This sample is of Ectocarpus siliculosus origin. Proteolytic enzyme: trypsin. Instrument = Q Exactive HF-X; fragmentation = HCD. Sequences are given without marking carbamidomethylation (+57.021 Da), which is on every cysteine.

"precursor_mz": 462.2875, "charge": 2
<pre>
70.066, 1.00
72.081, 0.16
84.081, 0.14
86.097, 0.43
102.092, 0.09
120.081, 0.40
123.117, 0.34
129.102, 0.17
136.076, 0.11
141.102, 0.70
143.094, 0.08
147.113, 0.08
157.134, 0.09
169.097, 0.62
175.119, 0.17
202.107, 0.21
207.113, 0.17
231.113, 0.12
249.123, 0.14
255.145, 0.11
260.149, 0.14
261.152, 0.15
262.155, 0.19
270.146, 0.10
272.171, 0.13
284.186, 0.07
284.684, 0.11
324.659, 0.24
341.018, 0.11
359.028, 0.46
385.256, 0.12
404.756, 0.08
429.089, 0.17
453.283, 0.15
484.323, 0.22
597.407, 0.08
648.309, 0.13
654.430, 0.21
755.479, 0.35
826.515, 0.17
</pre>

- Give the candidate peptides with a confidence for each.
    PATGLVLPR (confidence 99%)

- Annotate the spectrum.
  175.119 -> y1; 272.171 -> y2; 385.256 -> y3; 484.323 -> y4; 597.407 -> y5; 654.430 -> y6; 755.479 -> y7; 826.515 -> y8; 169.097 -> b2; 270.146 -> b3; 255.145 -> y2-NH3; 404.756 -> y8-H2O²⁺; 141.102 -> a2; 453.283 -> precursor-H2O²⁺; 70.066 -> immonium P; 72.081 -> immonium V; 86.097 -> immonium L/I

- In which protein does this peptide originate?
  Similar to Chalcone Isomerase (CHI, D7G2G9), residues 36 to 44.

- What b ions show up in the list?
  b2 and b3.

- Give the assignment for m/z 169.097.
  Ion b2 is the peak at m/z 169.097: the first 2 residues (PA), charge 1+.

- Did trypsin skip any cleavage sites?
  None were missed.